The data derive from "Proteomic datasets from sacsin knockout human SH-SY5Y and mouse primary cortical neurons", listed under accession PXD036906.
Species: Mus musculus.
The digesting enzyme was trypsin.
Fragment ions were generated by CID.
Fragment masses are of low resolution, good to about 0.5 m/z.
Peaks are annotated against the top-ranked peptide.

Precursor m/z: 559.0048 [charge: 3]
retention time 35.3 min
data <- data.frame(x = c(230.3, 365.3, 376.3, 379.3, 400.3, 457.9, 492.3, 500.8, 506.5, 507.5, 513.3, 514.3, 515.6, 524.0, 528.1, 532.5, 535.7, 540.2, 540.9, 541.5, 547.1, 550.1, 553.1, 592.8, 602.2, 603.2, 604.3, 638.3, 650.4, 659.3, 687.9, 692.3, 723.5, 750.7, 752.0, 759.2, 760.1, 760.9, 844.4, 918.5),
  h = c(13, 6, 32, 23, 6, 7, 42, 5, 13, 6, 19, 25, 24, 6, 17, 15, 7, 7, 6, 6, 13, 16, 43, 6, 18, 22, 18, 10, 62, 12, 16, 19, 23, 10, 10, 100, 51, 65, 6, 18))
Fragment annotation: y1 at 376.3; y4 at 692.3; y6 at 918.5; y7++ at 638.3; y8++ at 687.9; b2 at 400.3; b3++ at 379.3; b5++ at 492.3; b6++ at 535.7; b7++ at 592.8; b8++ at 650.4; precursor-H2O+++ at 553.1
First choice: [TMT6plex]-AVK[TMT6plex]PESNDK[TMT6plex] (very strong)
Molecular formula: C65[13C]12H130N15[15N]3O22; Precursor mass error: +0.3 ppm; Backbone bonds with an ion: 7 of 8; Protein match: DIS3-like exonuclease 2 (Dis3l2, Q8CI75); Position in protein: 123-131; Organism: Mus musculus; Neutral mass: 1673.993 Da